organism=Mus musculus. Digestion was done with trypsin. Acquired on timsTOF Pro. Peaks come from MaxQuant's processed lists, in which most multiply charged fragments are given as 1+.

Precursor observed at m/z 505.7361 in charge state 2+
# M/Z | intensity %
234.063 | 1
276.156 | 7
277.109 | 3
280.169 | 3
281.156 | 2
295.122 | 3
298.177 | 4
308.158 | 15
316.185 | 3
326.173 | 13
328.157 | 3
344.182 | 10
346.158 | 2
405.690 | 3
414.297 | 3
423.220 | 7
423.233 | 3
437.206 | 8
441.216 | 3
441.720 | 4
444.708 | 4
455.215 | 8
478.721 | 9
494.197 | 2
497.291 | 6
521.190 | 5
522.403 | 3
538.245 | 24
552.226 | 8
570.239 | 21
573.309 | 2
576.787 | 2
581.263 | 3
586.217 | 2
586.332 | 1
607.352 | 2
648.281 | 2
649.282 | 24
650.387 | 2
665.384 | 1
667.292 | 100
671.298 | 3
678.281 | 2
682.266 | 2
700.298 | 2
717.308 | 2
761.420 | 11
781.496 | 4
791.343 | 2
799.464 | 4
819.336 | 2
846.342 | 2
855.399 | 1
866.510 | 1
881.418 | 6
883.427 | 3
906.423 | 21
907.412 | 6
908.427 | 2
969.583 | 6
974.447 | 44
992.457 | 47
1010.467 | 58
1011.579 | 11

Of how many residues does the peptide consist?
The peptide is 7 residues long.

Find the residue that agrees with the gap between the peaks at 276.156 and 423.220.
A difference of 147.064 is observed; it matches phenylalanine (F), residue mass 147.068.

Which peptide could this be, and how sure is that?
- EK(hib)EDFEK - 90%

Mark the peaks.
y(2) at 276.156, a(2) at 316.185, b(2)-18 at 326.173, b(2) at 344.182, y(3) at 423.220, y(6)^2+ at 441.216, b(3)-18 at 455.215, int EDFE at 521.190, y(4) at 538.245, b(4)-18 at 570.239, y(5)-18 at 649.282, y(5) at 667.292, b(5)-18 at 717.308, b(6)-18 at 846.342, y(6) at 881.418, precursor at 1010.467

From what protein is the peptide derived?
Bifunctional glutamate/proline--tRNA ligase (Eprs1, Q8CGC7), residues 244 to 250.

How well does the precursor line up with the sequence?
-2.7 ppm, based on a calculated m/z of 505.7375.